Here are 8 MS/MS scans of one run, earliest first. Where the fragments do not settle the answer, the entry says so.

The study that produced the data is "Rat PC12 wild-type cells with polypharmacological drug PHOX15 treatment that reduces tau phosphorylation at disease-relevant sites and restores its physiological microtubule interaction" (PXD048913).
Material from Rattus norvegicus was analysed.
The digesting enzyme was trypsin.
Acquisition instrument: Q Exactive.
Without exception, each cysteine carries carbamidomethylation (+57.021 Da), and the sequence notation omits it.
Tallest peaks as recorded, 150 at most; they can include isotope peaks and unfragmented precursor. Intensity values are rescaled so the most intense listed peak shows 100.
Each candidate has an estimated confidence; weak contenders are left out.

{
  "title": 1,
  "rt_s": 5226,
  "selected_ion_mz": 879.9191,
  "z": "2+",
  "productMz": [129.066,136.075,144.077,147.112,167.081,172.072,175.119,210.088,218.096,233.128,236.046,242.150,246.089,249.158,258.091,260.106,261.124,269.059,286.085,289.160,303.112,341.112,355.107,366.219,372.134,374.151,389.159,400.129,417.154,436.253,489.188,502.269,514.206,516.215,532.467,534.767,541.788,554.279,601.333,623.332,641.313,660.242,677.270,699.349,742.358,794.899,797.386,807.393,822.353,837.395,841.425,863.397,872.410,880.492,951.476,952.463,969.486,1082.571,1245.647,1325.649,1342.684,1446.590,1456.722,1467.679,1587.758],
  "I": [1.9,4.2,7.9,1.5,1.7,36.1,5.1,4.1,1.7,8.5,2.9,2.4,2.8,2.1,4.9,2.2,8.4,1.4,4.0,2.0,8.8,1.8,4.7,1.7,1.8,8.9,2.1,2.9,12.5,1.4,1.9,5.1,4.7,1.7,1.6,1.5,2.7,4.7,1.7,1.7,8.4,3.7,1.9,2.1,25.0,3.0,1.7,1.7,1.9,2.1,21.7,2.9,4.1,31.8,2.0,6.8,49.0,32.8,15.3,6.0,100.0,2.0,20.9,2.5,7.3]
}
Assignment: [+43.0058]-QMNPYIQVTSHQNR
Confidence: 0.90
Precursor mass error: -1.8 ppm; Measured neutral mass: 1757.824 Da
Matched peaks:
- imm. Y, 136.075
- a1, 144.077
- b1, 172.072
- y1, 175.119
- int(MN-CO), 218.096
- int(PY-CO), 233.128
- int(IQ), 242.150
- int(MN), 246.089
- int(PY), 261.124
- b2-NH3, 286.085
- y2, 289.160
- b2, 303.112
- a3, 389.159
- b3-NH3, 400.129
- b3, 417.154
- int(PYIQ), 502.269
- b4, 514.206
- y9^2, 541.788
- y4, 554.279
- int(PYIQV), 601.333
- y5, 641.313
- b5-NH3, 660.242
- b5, 677.270
- y6, 742.358
- y7, 841.425
- y8-H2O, 951.476
- y8-NH3, 952.463
- y8, 969.486
- y9, 1082.571
- y11-NH3, 1325.649
- y11, 1342.684
- y12, 1456.722
- y13, 1587.758

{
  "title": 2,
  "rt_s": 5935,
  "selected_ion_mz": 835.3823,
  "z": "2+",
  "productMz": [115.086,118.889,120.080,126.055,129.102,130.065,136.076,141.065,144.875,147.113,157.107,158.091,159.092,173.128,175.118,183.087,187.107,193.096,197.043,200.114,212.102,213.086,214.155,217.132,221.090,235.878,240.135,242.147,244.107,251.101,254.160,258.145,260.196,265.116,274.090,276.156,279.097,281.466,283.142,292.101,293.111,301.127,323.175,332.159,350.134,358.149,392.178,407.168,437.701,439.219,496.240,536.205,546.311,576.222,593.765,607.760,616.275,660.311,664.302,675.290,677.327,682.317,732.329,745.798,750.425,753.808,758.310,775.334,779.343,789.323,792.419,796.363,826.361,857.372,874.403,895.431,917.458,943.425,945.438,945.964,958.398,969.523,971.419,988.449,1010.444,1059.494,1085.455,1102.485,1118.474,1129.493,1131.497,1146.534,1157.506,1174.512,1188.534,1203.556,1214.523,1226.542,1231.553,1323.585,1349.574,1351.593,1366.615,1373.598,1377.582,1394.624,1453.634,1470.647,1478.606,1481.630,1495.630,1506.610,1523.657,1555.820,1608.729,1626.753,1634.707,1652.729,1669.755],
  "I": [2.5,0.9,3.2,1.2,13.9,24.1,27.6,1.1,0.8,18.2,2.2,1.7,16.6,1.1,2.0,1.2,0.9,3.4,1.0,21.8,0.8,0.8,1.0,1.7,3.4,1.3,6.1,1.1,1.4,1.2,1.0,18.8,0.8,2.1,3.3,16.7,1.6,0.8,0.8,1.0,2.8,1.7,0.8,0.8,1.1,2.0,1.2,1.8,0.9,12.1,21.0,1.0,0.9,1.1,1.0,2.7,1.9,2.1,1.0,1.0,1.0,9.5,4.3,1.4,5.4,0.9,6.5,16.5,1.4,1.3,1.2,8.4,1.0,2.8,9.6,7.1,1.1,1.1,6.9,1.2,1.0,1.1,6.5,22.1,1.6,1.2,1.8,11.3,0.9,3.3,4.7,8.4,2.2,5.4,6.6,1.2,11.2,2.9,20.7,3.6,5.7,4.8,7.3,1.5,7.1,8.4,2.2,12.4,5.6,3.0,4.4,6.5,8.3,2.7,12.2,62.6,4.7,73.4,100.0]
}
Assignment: [+43.0058]-RPFSEDVNWGYEK
Confidence: 0.85
Precursor mass error: -1.9 ppm; Measured neutral mass: 1668.750 Da
Matched peaks:
- imm. F, 120.080
- y1-H2O, 129.102
- imm. Y, 136.076
- y1, 147.113
- imm. W, 159.092
- int(GY-CO), 193.096
- b1, 200.114
- int(GY), 221.090
- int(WG), 244.107
- y2-H2O, 258.145
- int(YE-CO), 265.116
- y2, 276.156
- int(YE), 293.111
- int(NW), 301.127
- int(PFS), 332.159
- int(GYE), 350.134
- int(NWG), 358.149
- b7^2, 437.701
- y3, 439.219
- y4, 496.240
- b10-NH3^2, 607.760
- b10^2, 616.275
- b5, 660.311
- y5-H2O, 664.302
- y5, 682.317
- b12-NH3^2, 753.808
- b6-NH3, 758.310
- b6, 775.334
- y6-NH3, 779.343
- y6, 796.363
- b7-NH3, 857.372
- b7, 874.403
- y7, 895.431
- b8-NH3, 971.419
- b8, 988.449
- y8, 1010.444
- a9, 1146.534
- b9-NH3, 1157.506
- b9, 1174.512
- a10, 1203.556
- b10-NH3, 1214.523
- y10, 1226.542
- b10, 1231.553
- a11, 1366.615
- y11, 1373.598
- b11-NH3, 1377.582
- b11, 1394.624
- y12-NH3, 1453.634
- y12, 1470.647
- b12-NH3, 1506.610
- b12, 1523.657
- precursor, 1669.755

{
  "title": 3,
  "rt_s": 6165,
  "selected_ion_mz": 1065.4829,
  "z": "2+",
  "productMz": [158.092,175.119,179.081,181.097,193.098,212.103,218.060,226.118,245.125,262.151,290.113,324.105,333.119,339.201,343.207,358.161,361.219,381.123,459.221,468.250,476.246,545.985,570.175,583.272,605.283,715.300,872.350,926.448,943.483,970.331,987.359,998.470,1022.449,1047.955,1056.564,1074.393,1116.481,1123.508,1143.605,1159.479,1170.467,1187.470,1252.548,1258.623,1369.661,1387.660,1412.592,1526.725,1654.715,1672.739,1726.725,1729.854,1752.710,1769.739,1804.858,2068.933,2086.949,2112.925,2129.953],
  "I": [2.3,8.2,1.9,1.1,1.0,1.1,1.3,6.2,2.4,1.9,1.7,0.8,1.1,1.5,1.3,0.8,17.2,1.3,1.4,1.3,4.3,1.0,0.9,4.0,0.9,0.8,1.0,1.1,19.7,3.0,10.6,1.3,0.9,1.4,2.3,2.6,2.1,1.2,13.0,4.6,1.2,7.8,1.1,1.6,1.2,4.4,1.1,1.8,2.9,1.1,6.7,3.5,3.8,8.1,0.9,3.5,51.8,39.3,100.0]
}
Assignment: [+43.0058]-YCGYREDSIPQLEDVSR
Confidence: 0.70
Measured neutral mass: 2128.951 Da
Matched peaks:
- y1-NH3, 158.092
- y1, 175.119
- a1, 179.081
- y2-NH3, 245.125
- y2, 262.151
- int(IPQ), 339.201
- y3-H2O, 343.207
- int(LED), 358.161
- y3, 361.219
- int(CGY), 381.123
- y4-NH3, 459.221
- y4, 476.246
- int(PQLED), 583.272
- y5, 605.283
- y8-NH3, 926.448
- y8, 943.483
- b7-NH3, 970.331
- b7, 987.359
- y9, 1056.564
- b8, 1074.393
- y10, 1143.605
- a9, 1159.479
- b9, 1187.470
- y11, 1258.623
- y12-H2O, 1369.661
- y12, 1387.660
- b11, 1412.592
- y13-NH3, 1526.725
- b13, 1654.715
- b14-NH3, 1752.710
- b14, 1769.739
- precursor, 2129.953

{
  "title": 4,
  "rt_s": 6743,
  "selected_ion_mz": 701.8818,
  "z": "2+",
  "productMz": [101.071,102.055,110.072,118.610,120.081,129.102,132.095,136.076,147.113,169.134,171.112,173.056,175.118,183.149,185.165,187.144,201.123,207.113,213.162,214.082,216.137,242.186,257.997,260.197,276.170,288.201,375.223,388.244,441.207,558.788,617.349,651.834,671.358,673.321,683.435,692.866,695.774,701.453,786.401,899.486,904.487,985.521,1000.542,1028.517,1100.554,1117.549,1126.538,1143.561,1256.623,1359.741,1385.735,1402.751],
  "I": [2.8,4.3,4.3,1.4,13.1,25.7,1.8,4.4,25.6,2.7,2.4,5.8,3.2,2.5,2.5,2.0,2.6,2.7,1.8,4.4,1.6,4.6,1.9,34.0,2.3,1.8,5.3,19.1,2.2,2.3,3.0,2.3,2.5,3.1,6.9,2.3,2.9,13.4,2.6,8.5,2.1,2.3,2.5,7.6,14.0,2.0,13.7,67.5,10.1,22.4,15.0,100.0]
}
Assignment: [+43.0058]-STIGRDLLEDLK
Confidence: 0.90
Precursor mass error: +1.9 ppm; Measured neutral mass: 1401.749 Da
Matched peaks:
- imm. E, 102.055
- y1-H2O, 129.102
- y1, 147.113
- b2-H2O, 214.082
- y2-H2O, 242.186
- y2, 260.197
- y3, 375.223
- y5, 617.349
- b6, 673.321
- precursor-H2O^2, 692.866
- b7, 786.401
- b8, 899.486
- a9, 1000.542
- b9, 1028.517
- b10-NH3, 1126.538
- b10, 1143.561
- b11, 1256.623
- precursor, 1402.751

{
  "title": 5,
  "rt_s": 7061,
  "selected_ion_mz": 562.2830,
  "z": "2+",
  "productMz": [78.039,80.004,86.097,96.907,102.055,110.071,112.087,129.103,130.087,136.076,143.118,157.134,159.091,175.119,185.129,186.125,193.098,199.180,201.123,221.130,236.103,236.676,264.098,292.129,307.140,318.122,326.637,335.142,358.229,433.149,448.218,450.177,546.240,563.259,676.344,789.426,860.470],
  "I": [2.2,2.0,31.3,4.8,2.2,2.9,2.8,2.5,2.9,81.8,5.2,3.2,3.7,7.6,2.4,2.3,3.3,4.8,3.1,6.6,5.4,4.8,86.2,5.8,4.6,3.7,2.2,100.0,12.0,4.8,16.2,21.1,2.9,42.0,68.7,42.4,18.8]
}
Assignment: [+43.0058]-GYALLIDCR
Confidence: 0.90
Precursor mass error: +2.0 ppm; Measured neutral mass: 1122.551 Da
Matched peaks:
- imm. L/I, 86.097
- imm. R-NH3, 112.087
- imm. Y, 136.076
- int(AL-CO), 157.134
- y1, 175.119
- int(AL), 185.129
- a2, 236.103
- b2, 264.098
- a3, 307.140
- y2-NH3, 318.122
- y3-NH3, 433.149
- b4, 448.218
- y3, 450.177
- y4-NH3, 546.240
- y5, 676.344
- y7, 860.470

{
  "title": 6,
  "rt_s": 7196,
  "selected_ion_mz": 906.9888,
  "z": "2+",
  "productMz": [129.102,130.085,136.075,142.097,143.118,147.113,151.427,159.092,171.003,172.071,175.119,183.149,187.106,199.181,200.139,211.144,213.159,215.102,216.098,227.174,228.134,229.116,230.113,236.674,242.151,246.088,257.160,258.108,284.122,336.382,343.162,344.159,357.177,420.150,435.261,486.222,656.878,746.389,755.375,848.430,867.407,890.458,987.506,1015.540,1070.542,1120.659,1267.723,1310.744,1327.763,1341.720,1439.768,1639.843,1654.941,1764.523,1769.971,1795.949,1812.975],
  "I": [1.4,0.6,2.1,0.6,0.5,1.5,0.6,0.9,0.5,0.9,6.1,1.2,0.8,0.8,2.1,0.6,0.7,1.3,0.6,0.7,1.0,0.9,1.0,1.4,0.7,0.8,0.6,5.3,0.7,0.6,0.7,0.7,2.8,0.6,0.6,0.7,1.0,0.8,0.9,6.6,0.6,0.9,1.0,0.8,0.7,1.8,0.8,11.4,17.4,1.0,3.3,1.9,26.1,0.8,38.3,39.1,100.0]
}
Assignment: [+43.0058]-DVVEPLLRPQWYVR
Confidence: 0.40
Measured neutral mass: 1811.963 Da
Matched peaks:
- imm. Y, 136.075
- imm. W, 159.092
- y1, 175.119
- a2, 230.113
- y2-NH3, 257.160
- b2, 258.108
- b3, 357.177
- b4, 486.222
- y7-NH3, 987.506
- y10-NH3, 1310.744
- y10, 1327.763
- y11-NH3, 1439.768
- y13, 1654.941
- precursor, 1812.975

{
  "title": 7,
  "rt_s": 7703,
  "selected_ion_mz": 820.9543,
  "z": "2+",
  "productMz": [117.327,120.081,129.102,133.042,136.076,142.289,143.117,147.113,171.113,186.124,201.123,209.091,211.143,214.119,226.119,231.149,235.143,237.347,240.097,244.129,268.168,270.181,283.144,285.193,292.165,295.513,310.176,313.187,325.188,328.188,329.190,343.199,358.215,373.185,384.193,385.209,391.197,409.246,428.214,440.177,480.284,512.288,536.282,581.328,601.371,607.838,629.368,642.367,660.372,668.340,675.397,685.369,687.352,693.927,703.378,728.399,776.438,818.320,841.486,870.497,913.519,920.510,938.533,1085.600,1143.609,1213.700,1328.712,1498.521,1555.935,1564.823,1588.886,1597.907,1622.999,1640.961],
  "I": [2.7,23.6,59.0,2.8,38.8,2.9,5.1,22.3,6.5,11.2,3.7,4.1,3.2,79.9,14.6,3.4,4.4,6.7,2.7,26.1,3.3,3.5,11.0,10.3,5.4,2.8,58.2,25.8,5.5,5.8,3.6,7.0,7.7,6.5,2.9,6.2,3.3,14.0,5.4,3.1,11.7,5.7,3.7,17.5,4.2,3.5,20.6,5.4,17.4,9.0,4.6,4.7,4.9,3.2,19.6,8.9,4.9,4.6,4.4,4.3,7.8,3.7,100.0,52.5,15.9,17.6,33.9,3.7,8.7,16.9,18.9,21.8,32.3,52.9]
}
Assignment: [+43.0058]-GLVDKFPLFTAVYK
Confidence: 0.85
Precursor mass error: -2.0 ppm; Measured neutral mass: 1639.894 Da
Matched peaks:
- imm. F, 120.081
- y1-H2O, 129.102
- imm. Y, 136.076
- int(AV-CO), 143.117
- y1, 147.113
- int(AV), 171.113
- a2, 186.124
- int(PL), 211.143
- b2, 214.119
- int(DK), 244.129
- a3, 285.193
- y2-H2O, 292.165
- y2, 310.176
- b3, 313.187
- int(LVD), 328.188
- int(VDK), 343.199
- int(FPL), 358.215
- int(DKF), 391.197
- y3, 409.246
- b4, 428.214
- y4, 480.284
- y5, 581.328
- b11-H2O^2, 607.838
- int(PLFTAV), 629.368
- b6-H2O, 685.369
- b6, 703.378
- y6, 728.399
- y7, 841.486
- b8, 913.519
- y8, 938.533
- y9, 1085.600
- b10-H2O, 1143.609
- y10, 1213.700
- y11, 1328.712

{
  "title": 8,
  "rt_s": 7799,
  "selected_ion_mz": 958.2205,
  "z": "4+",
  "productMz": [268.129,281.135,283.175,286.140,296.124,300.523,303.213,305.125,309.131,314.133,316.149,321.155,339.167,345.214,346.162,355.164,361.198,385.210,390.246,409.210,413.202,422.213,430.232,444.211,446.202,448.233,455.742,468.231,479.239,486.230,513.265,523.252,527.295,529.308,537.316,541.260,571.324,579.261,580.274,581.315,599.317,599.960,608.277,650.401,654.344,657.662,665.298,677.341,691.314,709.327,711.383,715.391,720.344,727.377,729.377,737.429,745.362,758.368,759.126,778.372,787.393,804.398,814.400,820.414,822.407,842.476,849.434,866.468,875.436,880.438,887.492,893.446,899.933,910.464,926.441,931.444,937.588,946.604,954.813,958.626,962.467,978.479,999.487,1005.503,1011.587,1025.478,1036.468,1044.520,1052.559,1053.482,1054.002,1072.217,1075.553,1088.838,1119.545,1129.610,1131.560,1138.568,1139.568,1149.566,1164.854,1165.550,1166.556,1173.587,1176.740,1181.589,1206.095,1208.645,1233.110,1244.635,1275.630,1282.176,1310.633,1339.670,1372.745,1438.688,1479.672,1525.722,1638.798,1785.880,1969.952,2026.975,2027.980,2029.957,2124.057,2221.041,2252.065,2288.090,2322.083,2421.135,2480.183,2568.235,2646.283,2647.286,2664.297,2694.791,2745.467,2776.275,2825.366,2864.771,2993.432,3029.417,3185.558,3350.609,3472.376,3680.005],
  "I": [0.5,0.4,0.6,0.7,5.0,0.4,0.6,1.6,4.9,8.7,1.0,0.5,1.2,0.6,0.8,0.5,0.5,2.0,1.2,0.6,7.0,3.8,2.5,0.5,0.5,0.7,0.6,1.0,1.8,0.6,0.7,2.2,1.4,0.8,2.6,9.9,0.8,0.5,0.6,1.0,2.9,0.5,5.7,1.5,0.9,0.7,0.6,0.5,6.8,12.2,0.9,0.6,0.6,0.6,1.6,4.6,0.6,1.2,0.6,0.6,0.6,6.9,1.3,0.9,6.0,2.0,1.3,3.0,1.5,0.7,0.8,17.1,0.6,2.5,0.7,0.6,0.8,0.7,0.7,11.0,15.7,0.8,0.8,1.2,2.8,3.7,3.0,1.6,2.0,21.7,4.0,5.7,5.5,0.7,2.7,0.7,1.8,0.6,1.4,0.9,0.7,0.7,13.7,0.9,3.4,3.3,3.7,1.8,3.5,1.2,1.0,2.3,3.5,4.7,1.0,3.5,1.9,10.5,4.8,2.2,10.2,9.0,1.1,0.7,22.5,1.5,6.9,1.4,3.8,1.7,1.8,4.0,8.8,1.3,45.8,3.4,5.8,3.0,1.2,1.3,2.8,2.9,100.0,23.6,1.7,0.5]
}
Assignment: [+43.0058]-GHALGETLACLPSEVQPGPSFLSQEEWESLFSRK
Confidence: 0.90
Precursor mass error: +2.9 ppm; Measured neutral mass: 3828.853 Da
Matched peaks:
- a3, 281.135
- int(PSE-H2O), 296.124
- y2, 303.213
- b3, 309.131
- int(PSE), 314.133
- int(SEV), 316.149
- int(PGPS), 339.167
- b7-H2O^2, 346.162
- b7^2, 355.164
- y3, 390.246
- int(PSEV), 413.202
- b4, 422.213
- int(SEVQ), 444.211
- int(TLAC), 446.202
- b5, 479.239
- int(PGPSF), 486.230
- y4, 537.316
- int(PSEVQ), 541.260
- int(PGPSFL), 599.317
- b6, 608.277
- y5, 650.401
- b7-H2O, 691.314
- b7, 709.327
- y6, 737.429
- b8-H2O, 804.398
- b8, 822.407
- y7-NH3, 849.434
- y7, 866.468
- b9-H2O, 875.436
- b9, 893.446
- y17-NH3^2, 1005.503
- a10, 1025.478
- y8, 1052.559
- b10, 1053.482
- y18-NH3^2, 1054.002
- a11, 1138.568
- b11, 1166.556
- y9, 1181.589
- y22-NH3^2, 1275.630
- y10, 1310.633
- y11, 1438.688
- b14, 1479.672
- y12, 1525.722
- y13, 1638.798
- y14, 1785.880
- y16, 1969.952
- y17, 2026.975
- y17 isotope, 2027.980
- y18, 2124.057
- y19, 2252.065
- b22-NH3, 2288.090
- y21, 2480.183
- y23-H2O, 2646.283
- y23-H2O isotope, 2647.286
- y23, 2664.297